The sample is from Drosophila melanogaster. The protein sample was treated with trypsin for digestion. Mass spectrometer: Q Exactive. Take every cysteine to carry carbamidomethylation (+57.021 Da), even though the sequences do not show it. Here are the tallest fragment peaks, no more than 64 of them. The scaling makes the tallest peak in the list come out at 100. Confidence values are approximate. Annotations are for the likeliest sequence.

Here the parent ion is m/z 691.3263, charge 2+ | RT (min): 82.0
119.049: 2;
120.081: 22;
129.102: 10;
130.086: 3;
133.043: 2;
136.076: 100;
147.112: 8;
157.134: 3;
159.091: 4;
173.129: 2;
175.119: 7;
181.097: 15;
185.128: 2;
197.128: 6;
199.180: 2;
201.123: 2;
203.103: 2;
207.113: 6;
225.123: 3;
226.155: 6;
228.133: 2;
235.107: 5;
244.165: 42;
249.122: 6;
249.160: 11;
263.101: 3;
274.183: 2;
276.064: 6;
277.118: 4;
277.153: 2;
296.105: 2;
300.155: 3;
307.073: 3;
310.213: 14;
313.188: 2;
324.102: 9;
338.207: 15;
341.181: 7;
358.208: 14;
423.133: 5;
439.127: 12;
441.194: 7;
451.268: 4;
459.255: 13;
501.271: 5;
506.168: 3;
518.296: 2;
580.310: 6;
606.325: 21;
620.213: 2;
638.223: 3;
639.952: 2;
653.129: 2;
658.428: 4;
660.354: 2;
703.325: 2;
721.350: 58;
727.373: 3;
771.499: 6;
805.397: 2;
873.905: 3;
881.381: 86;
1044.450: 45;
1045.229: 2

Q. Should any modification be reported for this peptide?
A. Yes, modified as follows: cyclisation to pyroglutamate on the N-terminus.

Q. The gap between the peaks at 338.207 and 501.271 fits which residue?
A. gap=163.064; residue=tyrosine (Y); residue mass=163.063

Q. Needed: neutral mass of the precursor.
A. A neutral mass of 1380.638 Da follows from (m/z − 1.00728) × 2.

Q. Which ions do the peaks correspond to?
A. immonium Y 136.076 | y7+ 881.381 | y6+ 721.350 | y8+ 1044.450 | y2+ 244.165 | immonium F 120.081 | y5+ 606.325 | b3+ 338.207 | y3+ 358.208 | a3+ 310.213 | y4+ 459.255 | internal YCD 439.127 | internal IY-CO 249.160 | y1-H2O+ 129.102 | internal YC 324.102 | y1+ 147.112 | y7++ 441.194 | y3-NH3+ 341.181 | y2-H2O+ 226.155 | internal FT 249.122 | b2-H2O+ 207.113 | internal CD 276.064 | a2+ 197.128 | b4+ 501.271 | internal DF-CO 235.107 | internal CDF 423.133 | b2+ 225.123 | y1-NH3+ 130.086 | internal DF 263.101 | internal YC-CO 296.105 | internal IY 277.153 | immonium C(cam) 133.043

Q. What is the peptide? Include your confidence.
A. {"[-17.0265]-QLIYCDFTNPK": 0.99}

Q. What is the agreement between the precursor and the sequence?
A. Theoretical m/z = 691.3265, thus error = -0.2 ppm.

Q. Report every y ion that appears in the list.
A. y1, y2, y3, y4, y5, y6, y7 and y8.

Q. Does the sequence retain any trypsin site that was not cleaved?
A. The peptide contains none.

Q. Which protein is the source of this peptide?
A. Dynein axonemal heavy chain 7 (Dhc36C, A0A6H2EJG3), residues 2255 to 2265.